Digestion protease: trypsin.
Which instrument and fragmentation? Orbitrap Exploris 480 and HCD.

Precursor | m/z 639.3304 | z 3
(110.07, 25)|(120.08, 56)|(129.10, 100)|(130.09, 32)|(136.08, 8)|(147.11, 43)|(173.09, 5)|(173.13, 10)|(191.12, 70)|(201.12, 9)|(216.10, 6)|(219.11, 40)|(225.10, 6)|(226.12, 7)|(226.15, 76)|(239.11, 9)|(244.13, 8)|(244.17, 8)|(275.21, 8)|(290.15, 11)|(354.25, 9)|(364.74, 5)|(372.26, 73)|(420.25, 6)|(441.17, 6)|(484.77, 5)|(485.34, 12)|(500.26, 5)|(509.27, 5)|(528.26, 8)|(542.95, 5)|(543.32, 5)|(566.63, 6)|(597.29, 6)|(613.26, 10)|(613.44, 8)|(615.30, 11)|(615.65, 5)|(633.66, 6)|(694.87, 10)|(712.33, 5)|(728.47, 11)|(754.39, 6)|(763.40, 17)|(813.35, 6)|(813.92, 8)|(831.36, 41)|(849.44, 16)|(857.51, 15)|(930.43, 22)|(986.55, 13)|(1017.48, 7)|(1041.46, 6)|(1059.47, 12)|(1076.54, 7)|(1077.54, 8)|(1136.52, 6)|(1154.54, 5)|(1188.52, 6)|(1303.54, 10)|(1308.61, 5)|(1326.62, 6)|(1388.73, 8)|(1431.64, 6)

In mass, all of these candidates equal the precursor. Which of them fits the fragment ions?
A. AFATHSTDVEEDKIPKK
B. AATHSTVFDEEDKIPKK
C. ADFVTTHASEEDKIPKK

A fits best. Ion types: b and y; matched: 23 for A, 15 for B and 14 for C.

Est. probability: 0.99
Assigned peaks:
| m/z | ion |
|---|---|
| 147.11 | y1 |
| 275.21 | y2 |
| 372.26 | y3 |
| 485.34 | y4 |
| 613.44 | y5 |
| 728.47 | y6 |
| 364.74 | y6²⁺ |
| 857.51 | y7 |
| 986.55 | y8 |
| 1388.73 | y12 |
| 694.87 | y12²⁺ |
| 763.40 | y13²⁺ |
| 813.92 | y14²⁺ |
| 542.95 | y14³⁺ |
| 849.44 | y15²⁺ |
| 566.63 | y15³⁺ |
| 615.65 | y16³⁺ |
| 219.11 | b2 |
| 290.15 | b3 |
| 528.26 | b5 |
| 831.36 | b8 |
| 930.43 | b9 |
| 1059.47 | b10 |
| 1188.52 | b11 |
| 1303.54 | b12 |
| 1431.64 | b13 |
| 129.10 | y1-H2O |
| 130.09 | y1-NH3 |
| 354.25 | y3-H2O |
| 420.25 | y7-H2O²⁺ |
| 484.77 | y8-H2O²⁺ |
| 754.39 | y13-H2O²⁺ |
| 813.35 | b8-H2O |
| 1041.46 | b10-H2O |
| 191.12 | a2 |
| 500.26 | a5 |
| 633.66 | parent-NH3³⁺ |
| 173.09 | internal AT |
| 225.10 | internal HS |
| 226.15 | internal PK |
| 239.11 | internal TH |
| 244.13 | internal DK |
| 441.17 | internal HSTD |
| 110.07 | H immonium |
| 120.08 | F immonium |